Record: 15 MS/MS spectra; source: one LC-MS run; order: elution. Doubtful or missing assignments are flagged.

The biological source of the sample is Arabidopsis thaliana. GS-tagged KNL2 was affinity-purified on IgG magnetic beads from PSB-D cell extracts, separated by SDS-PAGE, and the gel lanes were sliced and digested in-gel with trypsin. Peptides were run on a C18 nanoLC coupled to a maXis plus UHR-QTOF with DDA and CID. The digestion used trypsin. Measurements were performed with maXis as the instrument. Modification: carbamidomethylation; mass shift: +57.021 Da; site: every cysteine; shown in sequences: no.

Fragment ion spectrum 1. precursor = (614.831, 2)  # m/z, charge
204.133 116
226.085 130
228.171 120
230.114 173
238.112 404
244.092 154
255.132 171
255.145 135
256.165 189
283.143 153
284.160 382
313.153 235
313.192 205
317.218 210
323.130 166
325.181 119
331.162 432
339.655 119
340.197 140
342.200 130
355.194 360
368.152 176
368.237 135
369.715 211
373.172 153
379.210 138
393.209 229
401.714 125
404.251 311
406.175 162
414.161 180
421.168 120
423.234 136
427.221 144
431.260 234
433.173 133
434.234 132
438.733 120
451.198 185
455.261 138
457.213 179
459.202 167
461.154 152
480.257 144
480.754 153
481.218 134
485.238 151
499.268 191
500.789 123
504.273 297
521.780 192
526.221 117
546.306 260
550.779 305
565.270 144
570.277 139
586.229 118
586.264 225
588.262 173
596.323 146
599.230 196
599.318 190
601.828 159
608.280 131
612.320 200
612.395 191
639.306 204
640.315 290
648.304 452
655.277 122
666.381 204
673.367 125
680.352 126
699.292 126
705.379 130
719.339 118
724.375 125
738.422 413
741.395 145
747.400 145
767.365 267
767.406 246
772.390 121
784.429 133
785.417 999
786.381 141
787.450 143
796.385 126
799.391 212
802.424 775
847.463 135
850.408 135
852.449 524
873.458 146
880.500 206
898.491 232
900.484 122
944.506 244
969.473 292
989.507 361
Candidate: TGATIHTTEGLK (less likely)
Explained peaks: 230.114: b3; 313.153: b4-18; 317.218: y3; 331.162: b4; 393.209: y7(2+); 485.238: b10(2+); 767.406: y7-18; 785.417: y7; 880.500: y8-18; 898.491: y8; 969.473: b10

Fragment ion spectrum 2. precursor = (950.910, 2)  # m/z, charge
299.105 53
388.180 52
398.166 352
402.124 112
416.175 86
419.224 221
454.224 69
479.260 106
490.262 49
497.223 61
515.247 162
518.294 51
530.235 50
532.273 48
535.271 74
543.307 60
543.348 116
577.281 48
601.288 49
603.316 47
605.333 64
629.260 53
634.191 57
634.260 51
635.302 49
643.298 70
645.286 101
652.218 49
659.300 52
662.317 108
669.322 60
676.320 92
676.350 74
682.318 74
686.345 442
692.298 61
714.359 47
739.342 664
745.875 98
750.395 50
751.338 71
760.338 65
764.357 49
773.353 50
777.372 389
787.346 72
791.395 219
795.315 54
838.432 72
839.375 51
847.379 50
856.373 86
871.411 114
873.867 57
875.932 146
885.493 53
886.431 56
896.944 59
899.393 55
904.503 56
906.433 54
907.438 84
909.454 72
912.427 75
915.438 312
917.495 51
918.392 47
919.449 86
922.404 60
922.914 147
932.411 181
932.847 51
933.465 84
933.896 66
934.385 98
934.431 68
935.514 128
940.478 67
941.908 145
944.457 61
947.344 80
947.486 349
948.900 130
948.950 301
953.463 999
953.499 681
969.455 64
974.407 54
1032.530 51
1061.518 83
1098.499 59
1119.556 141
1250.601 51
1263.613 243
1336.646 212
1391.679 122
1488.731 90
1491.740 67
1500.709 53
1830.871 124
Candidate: GDNN(+0.98)YSSTNAVTGESVER (more likely than not) / GDN(+0.98)NYSSTNAVTGESVER (less likely)
Too few site-determining ions to place the modification firmly.
Explained peaks, taking the likeliest candidate: 402.124: b4; 490.262: y4; 601.288: y5-18; 652.218: b6; 659.300: y6-17; 676.320: y6; 760.338: y7-17; 777.372: y7; 856.373: y16-17(2+); 922.404: y17(2+); 941.908: parent-18(2+); 947.486: y9; 1061.518: y10; 1336.646: y13

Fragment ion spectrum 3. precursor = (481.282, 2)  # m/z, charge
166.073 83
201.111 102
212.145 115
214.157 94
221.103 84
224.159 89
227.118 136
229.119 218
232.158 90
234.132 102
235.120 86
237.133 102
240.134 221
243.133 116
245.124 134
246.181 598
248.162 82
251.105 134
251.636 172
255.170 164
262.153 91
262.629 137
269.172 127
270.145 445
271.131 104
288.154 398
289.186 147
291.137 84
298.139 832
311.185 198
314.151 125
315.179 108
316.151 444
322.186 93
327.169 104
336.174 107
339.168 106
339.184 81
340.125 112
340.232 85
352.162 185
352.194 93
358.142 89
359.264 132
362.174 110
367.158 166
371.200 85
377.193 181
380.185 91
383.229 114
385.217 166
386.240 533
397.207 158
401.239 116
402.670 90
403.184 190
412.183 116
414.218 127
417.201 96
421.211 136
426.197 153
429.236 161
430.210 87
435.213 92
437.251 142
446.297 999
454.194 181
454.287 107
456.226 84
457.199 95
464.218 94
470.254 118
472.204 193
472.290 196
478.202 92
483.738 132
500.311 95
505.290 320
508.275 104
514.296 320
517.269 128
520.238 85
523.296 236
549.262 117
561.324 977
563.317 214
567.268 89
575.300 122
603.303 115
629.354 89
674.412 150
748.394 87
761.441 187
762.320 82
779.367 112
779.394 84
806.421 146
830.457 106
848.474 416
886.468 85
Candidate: ISSIN(+0.98)SIVK (almost certain)
Explained peaks: 246.181: y2; 270.145: b3-18; 288.154: b3; 298.139: internal-SIN(+0.98)-18; 316.151: internal-SIN(+0.98); 359.264: y3; 383.229: b4-18; 401.239: b4; 403.184: internal-SSIN(+0.98); 429.236: internal-IN(+0.98)SI; 446.297: y4; 561.324: y5; 575.300: a6; 603.303: b6; 674.412: y6; 761.441: y7; 830.457: y8-18; 848.474: y8

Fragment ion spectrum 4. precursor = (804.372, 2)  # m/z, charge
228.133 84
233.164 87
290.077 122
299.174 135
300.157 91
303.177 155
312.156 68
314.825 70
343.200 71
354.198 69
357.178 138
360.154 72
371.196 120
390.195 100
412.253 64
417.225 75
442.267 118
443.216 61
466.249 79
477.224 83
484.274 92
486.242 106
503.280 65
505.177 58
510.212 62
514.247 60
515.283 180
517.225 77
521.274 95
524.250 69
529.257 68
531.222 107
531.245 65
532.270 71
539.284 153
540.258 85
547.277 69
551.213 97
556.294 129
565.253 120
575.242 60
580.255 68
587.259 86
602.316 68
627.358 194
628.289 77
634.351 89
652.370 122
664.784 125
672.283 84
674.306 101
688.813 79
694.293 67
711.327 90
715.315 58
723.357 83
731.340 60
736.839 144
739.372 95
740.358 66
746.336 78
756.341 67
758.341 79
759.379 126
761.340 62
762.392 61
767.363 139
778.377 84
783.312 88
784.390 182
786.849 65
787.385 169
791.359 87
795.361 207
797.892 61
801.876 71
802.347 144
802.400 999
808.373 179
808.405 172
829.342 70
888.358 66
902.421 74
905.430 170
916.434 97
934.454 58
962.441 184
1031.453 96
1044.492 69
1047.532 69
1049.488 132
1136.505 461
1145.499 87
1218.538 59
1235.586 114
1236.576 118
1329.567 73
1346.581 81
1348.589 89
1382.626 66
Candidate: FLNSNEDCPNIQR isolated at M+1 (highly likely)
Explained peaks: 233.164: a2; 303.177: y2; 627.358: y5; 664.784: y11-18(2+); 787.385: y6; 795.361: parent-17(2+); 802.347: b7-18; 902.421: y7; 1031.453: y8; 1145.499: y9; 1329.567: y11-17; 1346.581: y11

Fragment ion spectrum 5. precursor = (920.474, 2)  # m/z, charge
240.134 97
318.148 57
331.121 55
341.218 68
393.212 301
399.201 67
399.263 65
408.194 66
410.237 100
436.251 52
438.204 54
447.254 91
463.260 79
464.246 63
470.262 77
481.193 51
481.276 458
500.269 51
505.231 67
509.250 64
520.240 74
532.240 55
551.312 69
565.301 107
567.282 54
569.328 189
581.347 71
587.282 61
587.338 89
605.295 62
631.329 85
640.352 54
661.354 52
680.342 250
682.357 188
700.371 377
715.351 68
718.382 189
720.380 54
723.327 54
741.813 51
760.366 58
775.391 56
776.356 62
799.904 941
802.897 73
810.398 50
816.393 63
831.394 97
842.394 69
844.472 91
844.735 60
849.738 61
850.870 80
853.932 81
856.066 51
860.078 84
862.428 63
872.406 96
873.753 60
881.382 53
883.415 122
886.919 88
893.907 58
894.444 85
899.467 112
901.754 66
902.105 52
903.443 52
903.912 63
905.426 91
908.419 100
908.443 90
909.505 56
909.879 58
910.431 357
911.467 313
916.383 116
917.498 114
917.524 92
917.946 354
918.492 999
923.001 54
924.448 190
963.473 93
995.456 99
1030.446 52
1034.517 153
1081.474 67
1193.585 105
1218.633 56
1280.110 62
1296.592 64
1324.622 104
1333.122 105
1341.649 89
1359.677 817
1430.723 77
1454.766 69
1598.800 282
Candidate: QLPAAPEVATSNAALSN(+0.98)GK (about even) / QLPAAPEVATSN(+0.98)AALSNGK (less likely)
Too few site-determining ions to place the modification firmly.
Explained peaks, taking the likeliest candidate: 240.134: internal-PAA; 393.212: b4-17; 410.237: b4; 464.246: b5-17; 481.276: b5; 509.250: y11-17(2+); 565.301: internal-PAAPEV; 661.354: y7; 680.342: y14(2+); 775.391: y8; 799.904: y17(2+); 862.428: y9; 911.467: parent-18(2+); 963.473: y10; 1034.517: y11; 1359.677: y14; 1430.723: y15; 1598.800: y17

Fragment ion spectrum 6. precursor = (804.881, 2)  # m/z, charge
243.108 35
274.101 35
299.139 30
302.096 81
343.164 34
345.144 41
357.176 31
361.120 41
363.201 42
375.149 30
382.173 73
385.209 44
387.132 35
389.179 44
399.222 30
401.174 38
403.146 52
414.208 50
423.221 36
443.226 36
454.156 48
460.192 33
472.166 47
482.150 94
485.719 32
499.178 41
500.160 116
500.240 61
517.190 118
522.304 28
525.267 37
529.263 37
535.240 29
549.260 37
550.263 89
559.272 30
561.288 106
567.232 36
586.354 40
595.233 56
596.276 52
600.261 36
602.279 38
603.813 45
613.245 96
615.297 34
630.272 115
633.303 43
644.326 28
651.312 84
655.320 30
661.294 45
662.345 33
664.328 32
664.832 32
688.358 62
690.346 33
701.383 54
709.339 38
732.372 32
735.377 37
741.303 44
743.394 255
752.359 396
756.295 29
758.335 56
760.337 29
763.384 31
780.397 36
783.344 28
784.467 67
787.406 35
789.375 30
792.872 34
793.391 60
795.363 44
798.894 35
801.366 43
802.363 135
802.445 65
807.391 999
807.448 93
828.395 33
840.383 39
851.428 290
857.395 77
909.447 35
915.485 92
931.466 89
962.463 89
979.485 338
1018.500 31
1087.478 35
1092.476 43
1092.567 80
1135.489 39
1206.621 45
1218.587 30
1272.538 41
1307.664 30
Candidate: N(+0.98)GETNIQVTTDLM(+15.99)R (highly likely)
Explained peaks: 274.101: a3; 302.096: b3; 375.149: a4; 403.146: b4; 499.178: b5-18; 500.160: b5-17; 517.190: b5; 550.263: y4; 602.279: a6; 603.813: y10(2+); 613.245: b6-17; 630.272: b6; 633.303: y5-18; 651.312: y5; 688.358: y6-64; 741.303: b7-17; 752.359: y6; 758.335: b7; 840.383: b8-17; 851.428: y7; 857.395: b8; 915.485: y8-64; 962.463: y8-17; 979.485: y8; 1092.567: y9; 1206.621: y10; 1307.664: y11

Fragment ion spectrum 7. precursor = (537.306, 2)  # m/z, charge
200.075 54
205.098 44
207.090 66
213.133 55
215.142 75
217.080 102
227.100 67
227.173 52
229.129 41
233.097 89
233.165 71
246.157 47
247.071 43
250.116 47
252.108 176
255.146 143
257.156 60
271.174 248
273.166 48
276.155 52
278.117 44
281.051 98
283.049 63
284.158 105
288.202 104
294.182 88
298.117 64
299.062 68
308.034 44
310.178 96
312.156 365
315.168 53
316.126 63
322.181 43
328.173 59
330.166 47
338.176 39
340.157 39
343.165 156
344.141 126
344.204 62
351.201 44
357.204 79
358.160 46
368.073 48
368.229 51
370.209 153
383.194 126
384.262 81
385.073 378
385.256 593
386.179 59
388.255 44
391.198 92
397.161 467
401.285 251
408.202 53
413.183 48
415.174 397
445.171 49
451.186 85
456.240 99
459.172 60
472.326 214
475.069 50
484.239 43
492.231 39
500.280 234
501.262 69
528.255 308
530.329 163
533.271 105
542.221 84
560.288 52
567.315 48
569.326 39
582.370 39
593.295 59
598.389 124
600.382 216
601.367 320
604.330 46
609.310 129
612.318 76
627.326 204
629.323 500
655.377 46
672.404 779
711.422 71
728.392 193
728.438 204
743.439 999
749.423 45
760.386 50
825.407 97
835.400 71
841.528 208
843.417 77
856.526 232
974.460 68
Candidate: DTLAAAEILR isolated at M+1 (almost certain)
Explained peaks: 217.080: b2; 271.174: y2-17; 288.202: y2; 312.156: b3-18; 330.166: b3; 383.194: b4-18; 384.262: y3-17; 401.285: y3; 530.329: y4; 601.367: y5; 655.377: y6-17; 672.404: y6; 743.439: y7; 856.526: y8

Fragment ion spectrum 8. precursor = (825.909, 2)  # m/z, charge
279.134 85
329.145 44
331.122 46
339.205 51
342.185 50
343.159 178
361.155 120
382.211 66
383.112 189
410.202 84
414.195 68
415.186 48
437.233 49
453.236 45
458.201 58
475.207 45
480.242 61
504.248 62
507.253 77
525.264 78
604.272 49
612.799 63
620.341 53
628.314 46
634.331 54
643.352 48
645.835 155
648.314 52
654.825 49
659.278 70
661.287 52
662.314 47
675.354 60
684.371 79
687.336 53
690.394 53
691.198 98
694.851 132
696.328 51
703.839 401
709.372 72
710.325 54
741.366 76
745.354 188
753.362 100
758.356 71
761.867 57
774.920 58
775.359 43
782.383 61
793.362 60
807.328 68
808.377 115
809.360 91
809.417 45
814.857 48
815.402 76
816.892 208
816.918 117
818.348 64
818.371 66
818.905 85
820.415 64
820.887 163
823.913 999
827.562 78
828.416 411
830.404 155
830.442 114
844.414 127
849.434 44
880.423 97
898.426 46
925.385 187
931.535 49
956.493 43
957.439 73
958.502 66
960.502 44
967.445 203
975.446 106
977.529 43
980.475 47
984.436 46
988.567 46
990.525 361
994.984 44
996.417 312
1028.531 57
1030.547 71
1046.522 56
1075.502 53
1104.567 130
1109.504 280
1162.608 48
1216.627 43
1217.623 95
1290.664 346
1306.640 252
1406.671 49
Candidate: GAMTPLLSQFNENTK (about even)
Explained peaks: 361.155: b4; 458.201: b5; 645.835: y11(2+); 684.371: b7; 753.362: y13-17(2+); 816.918: parent-18(2+); 880.423: y7; 967.445: y8; 1028.531: b10-18; 1046.522: b10; 1290.664: y11

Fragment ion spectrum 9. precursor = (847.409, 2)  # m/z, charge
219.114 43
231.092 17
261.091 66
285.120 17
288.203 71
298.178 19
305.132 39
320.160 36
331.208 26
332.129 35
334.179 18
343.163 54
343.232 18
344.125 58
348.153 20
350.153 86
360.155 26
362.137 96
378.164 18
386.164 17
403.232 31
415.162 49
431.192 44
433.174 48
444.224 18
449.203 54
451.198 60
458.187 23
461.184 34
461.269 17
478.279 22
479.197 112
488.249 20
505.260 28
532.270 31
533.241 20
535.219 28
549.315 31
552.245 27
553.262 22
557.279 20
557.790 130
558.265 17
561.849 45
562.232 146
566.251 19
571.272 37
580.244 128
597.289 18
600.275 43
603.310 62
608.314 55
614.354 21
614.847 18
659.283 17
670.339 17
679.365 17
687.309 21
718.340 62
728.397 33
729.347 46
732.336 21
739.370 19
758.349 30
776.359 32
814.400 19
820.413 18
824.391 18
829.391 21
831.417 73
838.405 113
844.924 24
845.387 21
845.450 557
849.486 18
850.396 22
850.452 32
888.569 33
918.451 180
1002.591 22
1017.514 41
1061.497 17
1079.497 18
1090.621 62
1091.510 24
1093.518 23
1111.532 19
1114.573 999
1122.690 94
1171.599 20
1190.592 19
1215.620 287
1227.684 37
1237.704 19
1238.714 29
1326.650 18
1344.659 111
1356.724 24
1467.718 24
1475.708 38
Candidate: FAMETPVSLDAEDIR (almost certain)
Explained peaks: 219.114: b2; 261.091: internal-ME; 288.203: y2; 298.178: internal-TPV; 332.129: internal-AME; 344.125: internal-MET-18; 350.153: b3; 362.137: internal-MET; 403.232: y3; 433.174: internal-AMET; 451.198: a4; 461.184: b4-18; 479.197: b4; 532.270: y4; 552.245: a5; 557.790: y10(2+); 562.232: b5-18; 580.244: b5; 603.310: y5; 608.314: y11(2+); 659.283: b6-18; 718.340: y6; 729.347: y13-18(2+); 758.349: b7-18; 776.359: b7; 814.400: y7-17; 831.417: y7; 838.405: parent-18(2+); 845.387: b8-18; 918.451: y8; 1017.514: y9; 1091.510: b10; 1114.573: y10; 1215.620: y11; 1326.650: y12-18; 1344.659: y12; 1475.708: y13

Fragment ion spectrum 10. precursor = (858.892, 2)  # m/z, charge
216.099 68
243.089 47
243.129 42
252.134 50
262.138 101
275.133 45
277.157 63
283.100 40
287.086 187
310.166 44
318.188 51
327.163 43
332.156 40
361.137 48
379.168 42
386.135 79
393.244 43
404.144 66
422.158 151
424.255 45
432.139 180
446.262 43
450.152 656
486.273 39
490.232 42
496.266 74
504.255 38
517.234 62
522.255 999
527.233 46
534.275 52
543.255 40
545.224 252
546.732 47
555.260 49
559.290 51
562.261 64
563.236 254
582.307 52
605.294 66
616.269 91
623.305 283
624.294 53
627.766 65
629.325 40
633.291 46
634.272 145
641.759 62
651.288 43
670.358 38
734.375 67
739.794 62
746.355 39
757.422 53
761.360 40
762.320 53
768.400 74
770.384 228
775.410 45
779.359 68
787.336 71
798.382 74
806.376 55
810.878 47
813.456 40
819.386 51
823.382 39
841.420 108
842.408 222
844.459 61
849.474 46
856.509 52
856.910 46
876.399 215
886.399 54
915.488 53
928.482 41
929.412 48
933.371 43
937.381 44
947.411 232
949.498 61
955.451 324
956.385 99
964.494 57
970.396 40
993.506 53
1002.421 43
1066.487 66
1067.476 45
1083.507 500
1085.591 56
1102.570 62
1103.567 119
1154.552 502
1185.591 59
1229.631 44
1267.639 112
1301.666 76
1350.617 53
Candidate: (+42.01)-EDYLAQNAFTPYDK (highly likely)
Explained peaks: 262.138: y2; 277.157: internal-YL; 287.086: b2; 422.158: a3; 432.139: b3-18; 450.152: b3; 504.255: y4-18; 522.255: y4; 545.224: b4-18; 563.236: b4; 605.294: y5-18; 616.269: b5-18; 623.305: y5; 634.272: b5; 762.320: b6; 770.384: y6; 823.382: y7-18; 841.420: y7; 929.412: b8-18; 947.411: b8; 955.451: y8; 1066.487: y9-17; 1083.507: y9; 1154.552: y10; 1267.639: y11

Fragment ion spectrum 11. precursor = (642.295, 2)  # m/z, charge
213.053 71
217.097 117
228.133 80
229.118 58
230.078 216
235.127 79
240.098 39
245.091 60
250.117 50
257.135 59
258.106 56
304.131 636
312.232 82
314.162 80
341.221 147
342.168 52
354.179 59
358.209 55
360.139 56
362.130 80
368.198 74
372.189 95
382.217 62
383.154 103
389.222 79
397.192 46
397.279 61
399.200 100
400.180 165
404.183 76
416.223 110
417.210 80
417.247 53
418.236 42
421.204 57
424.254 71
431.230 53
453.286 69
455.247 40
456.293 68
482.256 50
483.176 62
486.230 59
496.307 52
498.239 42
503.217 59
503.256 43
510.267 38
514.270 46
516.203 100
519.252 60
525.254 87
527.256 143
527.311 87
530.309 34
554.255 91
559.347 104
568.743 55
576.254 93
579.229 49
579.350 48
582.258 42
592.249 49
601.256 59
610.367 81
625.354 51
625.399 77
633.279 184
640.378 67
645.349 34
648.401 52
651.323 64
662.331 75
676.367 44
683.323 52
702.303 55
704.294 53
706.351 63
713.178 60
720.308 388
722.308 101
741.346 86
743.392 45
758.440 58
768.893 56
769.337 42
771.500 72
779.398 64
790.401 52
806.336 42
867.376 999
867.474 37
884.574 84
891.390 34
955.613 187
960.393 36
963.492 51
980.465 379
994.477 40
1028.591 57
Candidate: (+42.01)-FNIFSGCPSGR (more likely than not)
Explained peaks: 304.131: b2; 389.222: a3; 399.200: b3-18; 400.180: b3-17; 416.223: y4; 417.210: b3; 576.254: y5; 633.279: y6; 651.323: b5; 702.303: y7-18; 720.308: y7; 867.376: y8; 980.465: y9

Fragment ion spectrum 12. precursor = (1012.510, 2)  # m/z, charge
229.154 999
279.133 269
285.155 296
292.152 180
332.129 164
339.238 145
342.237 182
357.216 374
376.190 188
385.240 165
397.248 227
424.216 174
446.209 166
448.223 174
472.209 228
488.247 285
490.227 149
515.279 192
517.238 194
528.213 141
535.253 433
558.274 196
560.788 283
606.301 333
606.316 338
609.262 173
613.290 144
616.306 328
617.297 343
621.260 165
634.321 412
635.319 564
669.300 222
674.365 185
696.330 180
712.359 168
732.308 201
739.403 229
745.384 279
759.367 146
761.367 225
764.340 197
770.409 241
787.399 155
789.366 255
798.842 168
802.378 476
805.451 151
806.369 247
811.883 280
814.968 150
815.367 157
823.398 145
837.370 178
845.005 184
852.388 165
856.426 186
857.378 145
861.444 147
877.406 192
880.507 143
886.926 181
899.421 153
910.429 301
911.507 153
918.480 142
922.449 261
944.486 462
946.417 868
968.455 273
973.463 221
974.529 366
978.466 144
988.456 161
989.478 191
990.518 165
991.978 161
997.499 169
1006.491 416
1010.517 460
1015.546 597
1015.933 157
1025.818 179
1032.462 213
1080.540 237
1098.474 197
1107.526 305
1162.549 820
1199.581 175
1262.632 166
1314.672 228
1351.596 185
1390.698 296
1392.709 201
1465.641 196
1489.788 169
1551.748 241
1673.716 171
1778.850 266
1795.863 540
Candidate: NAVSYVPNVYQSTQMLPL (more likely than not)
Explained peaks: 229.154: y2; 285.155: b3; 342.237: y3; 517.238: b5-18; 535.253: b5; 616.306: b6-18; 617.297: b6-17; 634.321: b6; 944.486: b9; 1080.540: y9; 1107.526: b10; 1390.698: y12; 1489.788: y13; 1551.748: b14; 1778.850: b16-17; 1795.863: b16

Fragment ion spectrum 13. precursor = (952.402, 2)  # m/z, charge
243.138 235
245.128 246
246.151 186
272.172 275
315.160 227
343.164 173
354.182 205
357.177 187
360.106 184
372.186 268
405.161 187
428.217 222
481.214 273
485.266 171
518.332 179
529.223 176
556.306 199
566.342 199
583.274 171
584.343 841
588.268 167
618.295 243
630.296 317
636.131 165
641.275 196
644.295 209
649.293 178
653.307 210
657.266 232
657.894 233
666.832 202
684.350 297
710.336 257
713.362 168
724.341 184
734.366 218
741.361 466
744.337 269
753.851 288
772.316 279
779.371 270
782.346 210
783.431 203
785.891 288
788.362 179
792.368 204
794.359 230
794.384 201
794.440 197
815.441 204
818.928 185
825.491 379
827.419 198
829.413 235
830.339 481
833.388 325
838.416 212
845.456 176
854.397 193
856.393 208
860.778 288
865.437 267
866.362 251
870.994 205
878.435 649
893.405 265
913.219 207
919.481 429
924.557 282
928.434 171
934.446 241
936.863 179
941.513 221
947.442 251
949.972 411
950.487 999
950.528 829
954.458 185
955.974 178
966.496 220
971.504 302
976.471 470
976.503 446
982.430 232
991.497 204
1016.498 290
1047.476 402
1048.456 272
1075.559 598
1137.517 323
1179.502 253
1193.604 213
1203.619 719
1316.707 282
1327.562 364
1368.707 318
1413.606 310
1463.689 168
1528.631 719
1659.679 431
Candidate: LMMN(+0.98)SFMYIMDEYSK (more likely than not)
Explained peaks: 245.128: b2; 641.275: y5; 772.316: y6; 830.339: y13(2+); 1048.456: y8; 1179.502: y9; 1413.606: y11; 1528.631: y12; 1659.679: y13

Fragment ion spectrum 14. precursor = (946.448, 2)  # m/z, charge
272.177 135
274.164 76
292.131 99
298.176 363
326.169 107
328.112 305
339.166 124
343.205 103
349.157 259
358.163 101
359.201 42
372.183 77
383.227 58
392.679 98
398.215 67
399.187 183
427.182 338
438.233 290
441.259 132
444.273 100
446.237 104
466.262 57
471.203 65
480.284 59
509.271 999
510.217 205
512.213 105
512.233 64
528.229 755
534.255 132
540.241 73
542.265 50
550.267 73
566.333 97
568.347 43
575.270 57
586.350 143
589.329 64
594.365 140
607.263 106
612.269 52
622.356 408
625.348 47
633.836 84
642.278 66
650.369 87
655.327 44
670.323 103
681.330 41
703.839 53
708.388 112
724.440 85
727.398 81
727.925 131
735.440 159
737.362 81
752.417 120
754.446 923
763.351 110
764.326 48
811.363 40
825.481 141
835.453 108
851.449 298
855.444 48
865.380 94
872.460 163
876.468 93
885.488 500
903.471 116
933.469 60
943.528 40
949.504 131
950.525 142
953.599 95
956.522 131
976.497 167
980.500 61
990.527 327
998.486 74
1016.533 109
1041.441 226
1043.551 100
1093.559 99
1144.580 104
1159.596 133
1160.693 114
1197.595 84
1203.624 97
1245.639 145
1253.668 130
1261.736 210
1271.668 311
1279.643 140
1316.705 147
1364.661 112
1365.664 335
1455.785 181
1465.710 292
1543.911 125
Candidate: DDPVTPLLNQWTYQAM (almost certain)
Explained peaks: 298.176: internal-PVT; 328.112: b3; 349.157: y3; 399.187: a4; 427.182: b4; 510.217: b5-18; 512.213: y4; 528.229: b5; 607.263: b6-18; 851.449: b8; 1041.441: y8; 1093.559: b10; 1279.643: b11; 1364.661: y11; 1465.710: y12

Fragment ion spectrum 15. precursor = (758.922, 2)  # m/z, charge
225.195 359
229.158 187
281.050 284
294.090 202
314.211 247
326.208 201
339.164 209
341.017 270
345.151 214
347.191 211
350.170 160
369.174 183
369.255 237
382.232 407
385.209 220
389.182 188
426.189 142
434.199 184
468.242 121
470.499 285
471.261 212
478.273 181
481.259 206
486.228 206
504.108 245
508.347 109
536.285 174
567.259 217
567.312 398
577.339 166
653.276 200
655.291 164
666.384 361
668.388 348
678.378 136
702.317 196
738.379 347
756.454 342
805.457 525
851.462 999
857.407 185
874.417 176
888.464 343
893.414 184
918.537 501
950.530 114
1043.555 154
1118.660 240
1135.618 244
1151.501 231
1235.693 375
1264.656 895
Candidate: (+26.02)-ILEANVISEFLSR (about even)
Explained peaks: 225.195: a2; 382.232: b3; 567.312: b5; 666.384: b6; 738.379: y6; 851.462: y7; 950.530: y8; 1135.618: y10; 1264.656: y11